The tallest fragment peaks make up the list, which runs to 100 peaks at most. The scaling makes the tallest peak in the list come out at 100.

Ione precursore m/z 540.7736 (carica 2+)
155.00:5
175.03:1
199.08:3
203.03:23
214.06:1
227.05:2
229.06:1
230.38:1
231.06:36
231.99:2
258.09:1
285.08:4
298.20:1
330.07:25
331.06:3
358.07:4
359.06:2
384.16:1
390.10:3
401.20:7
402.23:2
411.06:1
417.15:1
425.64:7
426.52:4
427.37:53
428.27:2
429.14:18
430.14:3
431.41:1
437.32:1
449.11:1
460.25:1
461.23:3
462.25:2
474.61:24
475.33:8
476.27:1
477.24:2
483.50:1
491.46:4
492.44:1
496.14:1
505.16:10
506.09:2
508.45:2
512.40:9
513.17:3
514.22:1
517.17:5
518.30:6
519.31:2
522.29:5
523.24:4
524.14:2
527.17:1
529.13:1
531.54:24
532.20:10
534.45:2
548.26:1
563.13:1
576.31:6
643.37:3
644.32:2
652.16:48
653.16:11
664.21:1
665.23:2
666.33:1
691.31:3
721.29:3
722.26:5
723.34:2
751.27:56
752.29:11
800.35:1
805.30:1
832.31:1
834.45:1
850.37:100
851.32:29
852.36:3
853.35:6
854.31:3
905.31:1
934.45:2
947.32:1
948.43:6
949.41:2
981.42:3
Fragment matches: 203.03 (a2+) | 231.06 (b2+) | 330.07 (b3+) | 390.10 (y3+) | 401.20 (a4+) | 425.64 (y7++) | 429.14 (b4+) | 430.14 (b4+ 13C) | 505.16 (y4+) | 506.09 (y4+ 13C) | 531.54 (precursor-H2O++) | 576.31 (b5+) | 652.16 (y5+) | 653.16 (y5+ 13C) | 691.31 (b6+) | 751.27 (y6+) | 752.29 (y6+ 13C) | 850.37 (y7+) | 851.32 (y7+ 13C) | 981.42 (y8+)
Candidate peptides:
* VMVVFDNEK (confidence 0.99)
Formula: C48H77N11O15S
Monoisotopic mass: 1079.5321 Da
Precursor mass error: +0.5 ppm
Intensity explained: 63%
Bond coverage: 6 of 8

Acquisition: Sample conditions: run type: standard; material: synthetic tryptic peptide pool. For these measurements the instrument was Orbitrap Fusion ETD and fragmentation was done by CID. The fragment scans are low resolution (about ±0.5 m/z). Origin: chemical peptide synthesis.